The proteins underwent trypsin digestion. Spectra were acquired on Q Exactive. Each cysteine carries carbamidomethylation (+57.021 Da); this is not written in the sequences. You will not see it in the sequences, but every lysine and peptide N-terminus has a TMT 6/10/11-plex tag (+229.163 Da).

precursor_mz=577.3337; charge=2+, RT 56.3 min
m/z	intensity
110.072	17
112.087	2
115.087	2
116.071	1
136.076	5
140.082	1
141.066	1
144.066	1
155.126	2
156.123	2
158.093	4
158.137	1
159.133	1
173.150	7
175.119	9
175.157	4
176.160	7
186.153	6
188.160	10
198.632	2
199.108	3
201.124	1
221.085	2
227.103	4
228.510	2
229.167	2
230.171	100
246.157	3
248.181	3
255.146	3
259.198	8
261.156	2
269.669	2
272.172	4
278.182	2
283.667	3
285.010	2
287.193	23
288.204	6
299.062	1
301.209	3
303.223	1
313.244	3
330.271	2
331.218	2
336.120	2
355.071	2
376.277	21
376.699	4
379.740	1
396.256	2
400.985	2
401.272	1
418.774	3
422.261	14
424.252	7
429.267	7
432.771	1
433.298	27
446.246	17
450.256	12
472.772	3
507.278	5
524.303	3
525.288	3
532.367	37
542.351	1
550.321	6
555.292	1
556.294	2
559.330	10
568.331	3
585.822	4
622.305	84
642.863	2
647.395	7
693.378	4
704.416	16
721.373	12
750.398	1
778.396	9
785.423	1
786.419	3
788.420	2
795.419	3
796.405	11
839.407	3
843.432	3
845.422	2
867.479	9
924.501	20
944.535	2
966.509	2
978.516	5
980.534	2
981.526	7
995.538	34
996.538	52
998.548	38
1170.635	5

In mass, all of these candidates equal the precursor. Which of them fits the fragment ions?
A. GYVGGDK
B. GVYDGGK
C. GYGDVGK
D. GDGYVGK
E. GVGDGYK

GYGDVGK, option C.

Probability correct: 0.99
Fragment ions:
* 136.076 = Y immonium
* 230.171 = tag ion
* 259.198 = a1
* 287.193 = b1
* 336.120 = int(YGD)
* 376.277 = y1
* 422.261 = a2
* 433.298 = y2
* 450.256 = b2
* 507.278 = b3
* 532.367 = y3
* 568.331 = prec-H2O 2+
* 622.305 = b4
* 647.395 = y4
* 693.378 = a5
* 704.416 = y5
* 721.373 = b5
* 750.398 = a6
* 778.396 = b6
* 867.479 = y6